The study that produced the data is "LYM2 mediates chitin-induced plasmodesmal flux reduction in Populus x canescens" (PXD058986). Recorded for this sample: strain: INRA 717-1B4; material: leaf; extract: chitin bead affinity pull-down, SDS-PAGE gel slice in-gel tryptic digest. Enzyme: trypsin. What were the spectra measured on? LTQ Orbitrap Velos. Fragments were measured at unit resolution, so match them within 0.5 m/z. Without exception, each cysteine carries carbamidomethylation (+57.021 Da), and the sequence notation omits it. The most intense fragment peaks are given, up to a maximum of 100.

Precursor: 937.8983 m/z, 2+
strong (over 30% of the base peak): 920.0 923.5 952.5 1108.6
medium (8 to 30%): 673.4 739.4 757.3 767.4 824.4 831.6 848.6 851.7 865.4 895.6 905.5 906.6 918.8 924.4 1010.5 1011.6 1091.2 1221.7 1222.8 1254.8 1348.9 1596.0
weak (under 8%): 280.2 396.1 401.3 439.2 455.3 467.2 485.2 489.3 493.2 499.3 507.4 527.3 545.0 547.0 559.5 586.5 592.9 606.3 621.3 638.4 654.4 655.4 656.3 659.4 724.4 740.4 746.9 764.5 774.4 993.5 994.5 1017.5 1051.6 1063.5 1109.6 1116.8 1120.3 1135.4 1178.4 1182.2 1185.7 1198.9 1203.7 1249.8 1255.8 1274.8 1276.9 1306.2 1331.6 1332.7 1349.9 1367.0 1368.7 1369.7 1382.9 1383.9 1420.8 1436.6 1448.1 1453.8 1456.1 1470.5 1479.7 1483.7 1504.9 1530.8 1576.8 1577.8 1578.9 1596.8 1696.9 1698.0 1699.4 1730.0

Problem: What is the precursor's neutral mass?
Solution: The expression (m/z − 1.00728) × 2 evaluates to 1873.782 Da.

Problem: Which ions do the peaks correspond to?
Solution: 280.2 is y2; 507.4 is y4; 621.3 is y5; 764.5 is y6; 865.4 is y7; 952.5 is y8; 1051.6 is y9; 1108.6 is y10; 1221.7 is y11; 439.2 is b3; 654.4 is b5; 767.4 is b6; 824.4 is b7; 923.5 is b8; 1010.5 is b9; 1254.8 is b11; 1368.7 is b12; 1696.9 is b15; 489.3 is y4-H2O; 1203.7 is y11-H2O; 905.5 is b8-H2O; 993.5 is b9-NH3; 1577.8 is b14-H2O; 739.4 is a6; 924.4 is b8 isotope; 1109.6 is y10 isotope; 1255.8 is b11 isotope; 1369.7 is b12 isotope; 1698.0 is b15 isotope

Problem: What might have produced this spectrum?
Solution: DYCSQLGVSTE(+14.02)NNLTC
Estimated probability: 0.90

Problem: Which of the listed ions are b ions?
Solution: b3, b5, b6, b7, b8, b9, b11, b12 and b15.

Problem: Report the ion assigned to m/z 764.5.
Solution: It is y6 at m/z 764.5: the last 6 residues (ENNLTC), charge 1+.

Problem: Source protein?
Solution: chitinase (A9PH35, Populus trichocarpa), residues 259 to 274; number of other genes with the same peptide: 1.

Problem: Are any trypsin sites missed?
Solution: There are none.